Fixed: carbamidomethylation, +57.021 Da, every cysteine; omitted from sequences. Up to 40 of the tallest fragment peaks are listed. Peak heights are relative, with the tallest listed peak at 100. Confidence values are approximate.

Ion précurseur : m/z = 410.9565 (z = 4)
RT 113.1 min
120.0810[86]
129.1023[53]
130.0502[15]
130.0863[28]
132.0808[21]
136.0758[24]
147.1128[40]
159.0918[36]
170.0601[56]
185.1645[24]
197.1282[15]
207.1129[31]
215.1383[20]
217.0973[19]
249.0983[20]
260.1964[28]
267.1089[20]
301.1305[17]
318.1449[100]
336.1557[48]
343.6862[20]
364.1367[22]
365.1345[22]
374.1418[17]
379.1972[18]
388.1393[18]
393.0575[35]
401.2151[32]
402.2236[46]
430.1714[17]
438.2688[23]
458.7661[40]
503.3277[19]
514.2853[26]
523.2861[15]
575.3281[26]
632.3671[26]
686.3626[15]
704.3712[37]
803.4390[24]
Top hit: FSTMEELVEHYKK
Conf.: secure
Could also be: nothing close
Modifications: none
Calculated monoisotopic mass: 1639.7916 Da
Mass error: +3.2 ppm
Intensity explained: 65%
Cleavages seen: 8 of 12
Source protein: SH2/SH3 adapter protein NCK1 (NCK1, P16333)
Location: 346-358
Measured neutral mass: 1639.797 Da
Labelled peaks: {"y1": 147.1128, "y3": 438.2688, "y4": 575.3281, "y5": 704.3712, "y6": 803.4390, "y6^2": 402.2236, "y7^2": 458.7661, "y8^2": 523.2861, "b3": 336.1557, "y1-H2O": 129.1023, "y1-NH3": 130.0863, "y5-H2O": 686.3626, "y5-H2O^2": 343.6862, "y8-H2O^2": 514.2853, "b2-H2O": 217.0973, "b3-H2O": 318.1449, "a2": 207.1129, "int EH-H2O": 249.0983, "int EH": 267.1089, "int HY": 301.1305, "int EHY": 430.1714, "imm(F)": 120.0810, "imm(Y)": 136.0758}

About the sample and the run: In terms of species, the sample is from Homo sapiens. The sample: material: peripheral blood mononuclear cell nuclear extract; treatment: none (nuclear proteome); extract: nuclear extract, FASP digest; method: label-free, SAX fractionation; fraction: SAX pH 5. Peptides were produced with trypsin as the protease. Dissociation method: HCD.